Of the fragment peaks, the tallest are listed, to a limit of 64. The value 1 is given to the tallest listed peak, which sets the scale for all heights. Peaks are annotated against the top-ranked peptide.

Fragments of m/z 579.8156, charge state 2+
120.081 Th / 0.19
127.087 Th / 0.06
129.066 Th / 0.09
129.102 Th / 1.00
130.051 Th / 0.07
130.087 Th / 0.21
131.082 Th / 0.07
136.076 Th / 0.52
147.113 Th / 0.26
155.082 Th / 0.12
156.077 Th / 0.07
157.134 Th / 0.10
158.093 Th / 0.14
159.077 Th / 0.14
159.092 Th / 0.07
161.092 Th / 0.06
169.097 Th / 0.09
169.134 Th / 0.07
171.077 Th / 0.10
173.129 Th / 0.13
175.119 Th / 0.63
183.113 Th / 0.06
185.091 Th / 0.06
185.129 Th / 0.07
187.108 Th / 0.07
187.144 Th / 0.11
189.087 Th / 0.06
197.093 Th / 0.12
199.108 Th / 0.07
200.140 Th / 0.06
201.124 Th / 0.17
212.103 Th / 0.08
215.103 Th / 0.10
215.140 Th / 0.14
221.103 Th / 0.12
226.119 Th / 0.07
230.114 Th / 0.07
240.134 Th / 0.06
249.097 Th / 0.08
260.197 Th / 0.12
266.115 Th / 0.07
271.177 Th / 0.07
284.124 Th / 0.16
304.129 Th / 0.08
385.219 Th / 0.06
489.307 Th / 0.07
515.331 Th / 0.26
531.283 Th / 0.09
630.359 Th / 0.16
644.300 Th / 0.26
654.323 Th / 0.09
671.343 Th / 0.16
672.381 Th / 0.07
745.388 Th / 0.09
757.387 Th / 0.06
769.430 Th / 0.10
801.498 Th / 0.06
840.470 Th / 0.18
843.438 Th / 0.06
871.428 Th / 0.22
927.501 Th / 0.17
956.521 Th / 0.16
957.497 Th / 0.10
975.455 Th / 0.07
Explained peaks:
mz,ion
158.093,y1-NH3+
175.119,y1+
187.108,a2+
197.093,b2-H2O+
215.103,b2+
271.177,y2-NH3+
284.124,b3-H2O+
385.219,y3-NH3+
515.331,y4+
630.359,y5+
644.300,b6+
757.387,b7+
769.430,y6-NH3+
840.470,y7-NH3+
843.438,a8+
871.428,b8+
927.501,y8-NH3+
Candidate peptides:
1) [+42.0106]-ATSARDINIR (0.99)
PTMs: acetylation on the N-terminus
Formula: C47H83N17O17
Error: +1.2 ppm
Bond coverage: 6 of 9
Neutral mass: 1157.617 Da

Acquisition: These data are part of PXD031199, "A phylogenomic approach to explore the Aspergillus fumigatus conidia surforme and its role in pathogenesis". Sample conditions: material: conidial surface peptides (trypsin shaving); medium: potato dextrose agar. Protease: trypsin. Spectrometer: Q Exactive HF.